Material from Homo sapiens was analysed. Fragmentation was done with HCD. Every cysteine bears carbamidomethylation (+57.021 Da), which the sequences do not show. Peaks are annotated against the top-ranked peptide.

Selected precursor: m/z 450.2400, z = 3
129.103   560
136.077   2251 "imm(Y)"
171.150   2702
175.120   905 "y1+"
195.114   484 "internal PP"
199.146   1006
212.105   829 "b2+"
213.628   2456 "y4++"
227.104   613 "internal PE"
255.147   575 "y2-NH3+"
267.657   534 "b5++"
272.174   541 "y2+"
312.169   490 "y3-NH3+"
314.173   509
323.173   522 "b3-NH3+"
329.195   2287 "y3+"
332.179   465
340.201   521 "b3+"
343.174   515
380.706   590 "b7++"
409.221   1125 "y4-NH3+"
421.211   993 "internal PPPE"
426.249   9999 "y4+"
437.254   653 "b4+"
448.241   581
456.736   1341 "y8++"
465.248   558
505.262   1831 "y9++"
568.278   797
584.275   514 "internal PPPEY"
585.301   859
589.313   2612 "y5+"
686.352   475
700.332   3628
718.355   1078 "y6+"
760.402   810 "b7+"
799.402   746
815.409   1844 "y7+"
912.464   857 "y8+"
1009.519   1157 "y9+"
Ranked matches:
* PNKPPPEYPGPR | 99%
Modifications: none
Molecular formula: C62H93N17O17
Backbone bonds with an ion: 10 of 11
Organism: Homo sapiens
Observed mass: 1347.698 Da
Stretches of unproven order: P1-N2